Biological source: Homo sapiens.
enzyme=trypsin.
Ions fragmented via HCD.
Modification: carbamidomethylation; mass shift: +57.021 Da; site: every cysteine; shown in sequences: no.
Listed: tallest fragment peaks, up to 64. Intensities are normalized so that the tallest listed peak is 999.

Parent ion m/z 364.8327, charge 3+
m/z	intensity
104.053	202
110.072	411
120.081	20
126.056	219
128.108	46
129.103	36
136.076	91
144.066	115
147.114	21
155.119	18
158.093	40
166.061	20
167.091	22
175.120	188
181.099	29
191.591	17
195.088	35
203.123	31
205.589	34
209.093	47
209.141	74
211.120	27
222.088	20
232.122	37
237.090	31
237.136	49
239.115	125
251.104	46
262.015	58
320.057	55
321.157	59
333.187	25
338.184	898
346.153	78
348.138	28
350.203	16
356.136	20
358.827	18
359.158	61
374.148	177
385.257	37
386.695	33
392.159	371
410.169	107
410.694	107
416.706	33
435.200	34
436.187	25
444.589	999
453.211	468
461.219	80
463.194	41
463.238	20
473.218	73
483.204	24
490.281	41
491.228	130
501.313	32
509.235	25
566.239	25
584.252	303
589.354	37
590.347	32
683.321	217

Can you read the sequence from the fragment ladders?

Charge 3+ and m/z 364.8327 put the neutral mass of the precursor at 1091.476 Da.

From a start of water plus a proton (19.018), the y ions read from the C-terminal end:
y1 175.120: +156.102 = R
y2 338.184: +163.064 = Y
y3 453.211: +115.027 = D
y4 584.252: +131.041 = M
y5 683.321: +99.069 = V
From the last y ion to the whole peptide (MH+): 409.16 = a stretch of undetermined residues

b series (read from the N-terminus; start 1.007, a proton):
b? 410.169: +409.162 = a stretch of undetermined residues
b? 509.235: +99.066 = V

Together the steps give [409.162]VMDYR, with each open stretch written as its mass.

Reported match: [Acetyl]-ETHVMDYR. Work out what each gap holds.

409.162 Da is [Acetyl]-ETH, whose residues add up to 409.160.
Its calculated mass is 1091.471 Da, and the precursor gives 1091.476.

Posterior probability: 99%
Fragment matches:
  104.05 Imm-M
  110.07 Imm-H
  136.08 Imm-Y
  144.07 a1
  158.09 y1-NH3
  175.12 y1
  205.59 b3^2
  209.14 int. HV-CO
  211.12 int. TH-CO
  237.14 int. HV
  239.12 int. TH
  321.16 y2-NH3
  338.18 y2
  358.83 precursor-H2O^3
  359.16 precursor-NH3^3
  392.16 b3-H2O
  410.17 b3
  410.69 y6^2
  435.20 y3-H2O
  436.19 y3-NH3
  453.21 y3
  461.22 y7^2
  483.20 int. HVMD
  491.23 b4-H2O
  509.24 b4
  566.24 y4-H2O
  584.25 y4
  683.32 y5